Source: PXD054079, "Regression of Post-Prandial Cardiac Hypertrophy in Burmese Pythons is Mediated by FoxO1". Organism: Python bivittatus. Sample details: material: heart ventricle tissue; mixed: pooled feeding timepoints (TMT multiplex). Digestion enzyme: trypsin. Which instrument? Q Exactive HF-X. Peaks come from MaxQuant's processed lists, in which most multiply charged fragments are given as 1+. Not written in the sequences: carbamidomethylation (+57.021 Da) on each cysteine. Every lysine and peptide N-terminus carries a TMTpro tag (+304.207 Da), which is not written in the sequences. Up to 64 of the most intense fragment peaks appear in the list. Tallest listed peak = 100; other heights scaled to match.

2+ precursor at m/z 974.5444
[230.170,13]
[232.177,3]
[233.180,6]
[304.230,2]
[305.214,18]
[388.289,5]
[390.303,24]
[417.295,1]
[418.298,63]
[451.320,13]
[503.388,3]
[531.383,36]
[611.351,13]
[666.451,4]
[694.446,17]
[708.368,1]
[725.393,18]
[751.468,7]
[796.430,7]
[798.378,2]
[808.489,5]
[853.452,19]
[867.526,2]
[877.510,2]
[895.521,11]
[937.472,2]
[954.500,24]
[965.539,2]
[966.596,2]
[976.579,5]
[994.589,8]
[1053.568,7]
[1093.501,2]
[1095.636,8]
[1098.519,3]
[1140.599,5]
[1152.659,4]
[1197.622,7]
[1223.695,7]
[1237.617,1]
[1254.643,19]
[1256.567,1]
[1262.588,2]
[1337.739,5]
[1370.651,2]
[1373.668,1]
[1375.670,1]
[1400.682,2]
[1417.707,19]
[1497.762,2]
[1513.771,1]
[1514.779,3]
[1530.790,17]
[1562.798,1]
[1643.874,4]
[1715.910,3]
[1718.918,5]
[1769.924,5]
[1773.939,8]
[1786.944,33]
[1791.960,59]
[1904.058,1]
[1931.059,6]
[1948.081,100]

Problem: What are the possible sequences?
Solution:
#1 IIYGGSVTGANCK, confident

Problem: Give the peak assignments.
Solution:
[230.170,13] unknown
[232.177,3] unknown
[233.180,6] unknown
[304.230,2] unknown
[305.214,18] cleaved tag
[388.289,5] unknown
[390.303,24] a1
[417.295,1] unknown
[418.298,63] b1
[451.320,13] y1
[503.388,3] a2
[531.383,36] b2
[611.351,13] y2
[666.451,4] a3
[694.446,17] b3
[708.368,1] y3-NH3
[725.393,18] y3
[751.468,7] b4
[796.430,7] y4
[798.378,2] unknown
[808.489,5] b5
[853.452,19] y5
[867.526,2] a6
[877.510,2] b6-H2O
[895.521,11] b6
[937.472,2] y6-NH3
[954.500,24] y6
[965.539,2] precursor-H2O^2
[966.596,2] a7
[976.579,5] b7-H2O
[994.589,8] b7
[1053.568,7] y7
[1093.501,2] unknown
[1095.636,8] b8
[1098.519,3] unknown
[1140.599,5] y8
[1152.659,4] b9
[1197.622,7] y9
[1223.695,7] b10
[1237.617,1] y10-NH3
[1254.643,19] y10
[1256.567,1] unknown
[1262.588,2] unknown
[1337.739,5] b11
[1370.651,2] unknown
[1373.668,1] unknown
[1375.670,1] unknown
[1400.682,2] y11-NH3
[1417.707,19] y11
[1497.762,2] b12
[1513.771,1] y12-NH3
[1514.779,3] unknown
[1530.790,17] y12
[1562.798,1] unknown
[1643.874,4] unknown
[1715.910,3] unknown
[1718.918,5] unknown
[1769.924,5] unknown
[1773.939,8] unknown
[1786.944,33] unknown
[1791.960,59] unknown
[1904.058,1] unknown
[1931.059,6] unknown
[1948.081,100] precursor

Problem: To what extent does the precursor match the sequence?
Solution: Computed m/z 974.5445, giving -0.1 ppm error.